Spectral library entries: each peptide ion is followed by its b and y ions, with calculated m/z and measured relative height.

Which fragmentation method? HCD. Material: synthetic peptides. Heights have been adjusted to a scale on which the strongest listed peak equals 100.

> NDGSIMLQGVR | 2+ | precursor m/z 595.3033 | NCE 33
-----
175.12 [100] [y(1)];
230.08 [41] [b(2)];
274.19 [26] [y(2)];
287.10 [12] [b(3)];
331.21 [14] [y(3)];
374.13 [6] [b(4)];
459.27 [22] [y(4)];
572.35 [39] [y(5)];
703.39 [74] [y(6)];
816.48 [37] [y(7)];
903.51 [15] [y(8)];
960.53 [50] [y(9)]
-----

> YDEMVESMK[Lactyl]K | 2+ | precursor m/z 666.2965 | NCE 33
-----
147.11 [97] [y(1)];
279.10 [100] [b(2)];
347.23 [55] [y(2)];
397.21 [29] [y(6)^2];
408.14 [50] [b(3)];
478.27 [17] [y(3)];
539.18 [9] [b(4)];
565.30 [39] [y(4)];
694.34 [45] [y(5)];
793.41 [44] [y(6)];
924.45 [23] [y(7)];
1053.50 [22] [y(8)];
1168.52 [24] [y(9)]
-----

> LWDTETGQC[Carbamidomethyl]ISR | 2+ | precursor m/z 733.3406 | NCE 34
-----
175.12 [17] [y(1)];
262.15 [10] [y(2)];
300.17 [23] [b(2)];
375.24 [5] [y(3)];
415.20 [10] [b(3)];
516.25 [2] [b(4)];
535.27 [10] [y(4)];
663.32 [5] [y(5)];
720.35 [34] [y(6)];
746.34 [1] [b(6)];
821.39 [69] [y(7)];
950.44 [27] [y(8)];
1051.48 [48] [y(9)];
1166.51 [100] [y(10)];
1352.59 [7] [y(11)]
-----

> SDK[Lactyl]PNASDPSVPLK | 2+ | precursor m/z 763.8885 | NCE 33
-----
147.11 [20] [y(1)];
203.07 [6] [b(2)];
260.20 [10] [y(2)];
357.25 [100] [y(3)];
403.18 [73] [b(3)];
456.32 [4] [y(4)];
562.80 [11] [y(11)^2];
640.40 [73] [y(6)];
662.86 [3] [y(12)^2];
685.32 [37] [b(6)];
755.43 [5] [y(7)];
842.46 [14] [y(8)];
913.50 [9] [y(9)];
1027.54 [13] [y(10)];
1124.59 [96] [y(11)];
1170.53 [5] [b(11)]
-----

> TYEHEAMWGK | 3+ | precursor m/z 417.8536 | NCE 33
-----
147.11 [100] [y(1)];
204.13 [76] [y(2)];
265.12 [16] [b(2)];
361.17 [7] [y(6)^2];
390.21 [29] [y(3)];
429.70 [27] [y(7)^2];
521.25 [12] [y(4)];
592.29 [16] [y(5)];
721.33 [16] [y(6)];
858.39 [9] [y(7)]
-----

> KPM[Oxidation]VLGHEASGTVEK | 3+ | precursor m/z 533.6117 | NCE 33
-----
147.11 [67] [y(1)];
226.15 [12] [b(2)];
276.16 [52] [y(2)];
390.22 [81] [b(7)^2];
454.74 [64] [b(8)^2];
476.27 [8] [y(4)];
479.24 [21] [y(9)^2];
490.26 [49] [b(9)^2];
507.75 [14] [y(10)^2];
533.29 [49] [y(5)];
562.28 [18] [b(11)^2];
564.29 [16] [y(11)^2];
585.34 [5] [b(5)];
612.81 [26] [b(12)^2];
613.82 [21] [y(12)^2];
620.33 [57] [y(6)];
642.36 [62] [b(6)];
662.34 [7] [b(13)^2];
687.34 [12] [y(13)^2];
691.36 [100] [y(7)];
726.86 [13] [b(14)^2];
735.87 [39] [y(14)^2];
779.42 [22] [b(7)];
820.40 [75] [y(8)];
908.47 [5] [b(8)];
957.46 [11] [y(9)];
1014.49 [23] [y(10)];
1127.57 [12] [y(11)];
1224.60 [3] [b(12)];
1226.64 [7] [y(12)]
-----

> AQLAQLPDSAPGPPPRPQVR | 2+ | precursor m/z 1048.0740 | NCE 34
-----
175.12 [46] [y(1)];
200.10 [26] [b(2)];
313.19 [38] [b(3)];
384.22 [18] [b(4)];
499.30 [12] [y(4)];
512.28 [8] [b(5)];
550.82 [14] [y(10)^2];
625.37 [7] [b(6)];
629.85 [100] [y(12)^2];
735.89 [14] [y(14)^2];
792.44 [6] [y(15)^2];
1100.63 [11] [y(10)];
1258.70 [17] [y(12)];
1470.78 [11] [y(14)]
-----